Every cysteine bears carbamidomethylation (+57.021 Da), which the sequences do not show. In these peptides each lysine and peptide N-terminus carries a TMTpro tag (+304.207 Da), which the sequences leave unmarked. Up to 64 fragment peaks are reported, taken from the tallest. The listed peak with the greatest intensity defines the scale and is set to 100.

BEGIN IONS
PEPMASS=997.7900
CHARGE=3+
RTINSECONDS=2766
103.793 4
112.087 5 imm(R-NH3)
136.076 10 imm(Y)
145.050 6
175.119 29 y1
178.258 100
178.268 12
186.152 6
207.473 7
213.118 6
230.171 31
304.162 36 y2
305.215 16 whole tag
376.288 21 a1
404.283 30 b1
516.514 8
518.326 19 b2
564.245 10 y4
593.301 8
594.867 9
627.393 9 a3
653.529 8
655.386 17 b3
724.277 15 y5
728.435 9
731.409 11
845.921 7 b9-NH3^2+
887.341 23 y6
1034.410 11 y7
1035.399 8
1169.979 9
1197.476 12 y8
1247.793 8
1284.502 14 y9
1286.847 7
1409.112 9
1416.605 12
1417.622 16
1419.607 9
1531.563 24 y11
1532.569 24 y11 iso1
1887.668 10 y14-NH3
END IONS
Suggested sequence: VNHKEEDSCSYFYCMEER
Conf.: secure, 99%
Error: -0.4 ppm; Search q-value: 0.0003; Observed mass: 2990.348 Da; Residues whose order the peaks leave open: K4-D7, S8-C9, M15-E16

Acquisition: The analysed material came from Mus musculus. Conditions of this sample: material: heart. Digestion enzyme: trypsin. These are HCD spectra acquired on Orbitrap Fusion Lumos.